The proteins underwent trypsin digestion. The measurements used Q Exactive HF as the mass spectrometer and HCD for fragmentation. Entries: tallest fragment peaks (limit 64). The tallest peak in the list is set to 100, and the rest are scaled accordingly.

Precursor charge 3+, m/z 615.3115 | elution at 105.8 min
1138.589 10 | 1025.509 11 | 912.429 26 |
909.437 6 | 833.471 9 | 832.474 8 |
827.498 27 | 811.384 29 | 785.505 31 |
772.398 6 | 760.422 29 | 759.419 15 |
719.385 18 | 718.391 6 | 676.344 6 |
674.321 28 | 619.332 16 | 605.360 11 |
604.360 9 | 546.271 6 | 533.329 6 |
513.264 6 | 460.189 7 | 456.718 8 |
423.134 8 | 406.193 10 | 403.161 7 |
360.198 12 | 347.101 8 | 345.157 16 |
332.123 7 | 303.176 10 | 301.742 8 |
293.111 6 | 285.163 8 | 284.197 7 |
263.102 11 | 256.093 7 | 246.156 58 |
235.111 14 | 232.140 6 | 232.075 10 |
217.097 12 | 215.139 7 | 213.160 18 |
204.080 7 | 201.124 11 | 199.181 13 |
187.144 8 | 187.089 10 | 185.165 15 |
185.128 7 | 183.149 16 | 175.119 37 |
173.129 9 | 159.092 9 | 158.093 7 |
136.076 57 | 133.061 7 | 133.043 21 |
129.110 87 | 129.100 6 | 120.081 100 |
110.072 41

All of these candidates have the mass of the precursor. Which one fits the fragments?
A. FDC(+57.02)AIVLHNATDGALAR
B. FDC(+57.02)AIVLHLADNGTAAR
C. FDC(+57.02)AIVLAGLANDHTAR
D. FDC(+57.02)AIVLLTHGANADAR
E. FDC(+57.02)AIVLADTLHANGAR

Option D, FDC(+57.02)AIVLLTHGANADAR. Matches (b and y ions) = 8 for A, 8 for B, 8 for C, 13 for D and 9 for E.

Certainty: very high, 99%
Annotation: H immonium 110.072; F immonium 120.081; C(cam) immonium 133.043; y1-NH3+ 158.093; y1+ 175.119; int(AI) 185.128; int(IV-CO) 185.165; int(LT-CO) 187.144; int(C(+57.02)A-CO) 204.080; int(IV) 213.160; int(LT) 215.139; int(C(+57.02)A) 232.075; a2+ 235.111; y2+ 246.156; b2+ 263.102; int(AIV) 284.197; int(C(+57.02)AI) 345.157; int(DC(+57.02)A) 347.101; y8++ 406.193; b3+ 423.134; y9++ 456.718; int(DC(+57.02)AI) 460.189; y10++ 513.264; y12++ 619.332; y7+ 674.321; y8+ 811.384; y9+ 912.429; y10+ 1025.509; y11+ 1138.589